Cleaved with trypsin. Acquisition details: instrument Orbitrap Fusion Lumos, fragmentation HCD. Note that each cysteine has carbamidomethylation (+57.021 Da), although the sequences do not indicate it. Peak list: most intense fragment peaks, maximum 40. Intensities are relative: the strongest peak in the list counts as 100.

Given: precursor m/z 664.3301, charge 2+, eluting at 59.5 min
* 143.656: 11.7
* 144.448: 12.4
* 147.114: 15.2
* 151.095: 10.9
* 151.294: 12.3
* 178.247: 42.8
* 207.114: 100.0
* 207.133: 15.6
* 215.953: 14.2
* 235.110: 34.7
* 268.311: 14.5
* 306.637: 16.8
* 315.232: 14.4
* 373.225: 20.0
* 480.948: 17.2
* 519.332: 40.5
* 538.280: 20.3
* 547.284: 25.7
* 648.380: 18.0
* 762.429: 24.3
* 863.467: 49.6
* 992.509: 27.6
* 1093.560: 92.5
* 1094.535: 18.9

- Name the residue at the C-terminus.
  Lysine, symbol K.

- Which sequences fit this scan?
  #1 SFTETNEPFKK (prob. 99%)

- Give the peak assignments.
  a2 (207.114) | y9 (1093.560) | y7 (863.467) | y4 (519.332) | b2 (235.110) | y8 (992.509) | y9²⁺ (547.284) | y9-H2O²⁺ (538.280) | internal-PFK (373.225) | y5 (648.380) | y1 (147.114)

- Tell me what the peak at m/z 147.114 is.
  That peak, m/z 147.114, is y1: the last residue (K), charge 1+.

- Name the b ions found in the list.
  b2.

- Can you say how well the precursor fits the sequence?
  Calculated m/z: 664.3301; error: 0.0 ppm.

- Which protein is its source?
  Serine hydroxymethyltransferase (mel-32, P50432), residues 473 to 483.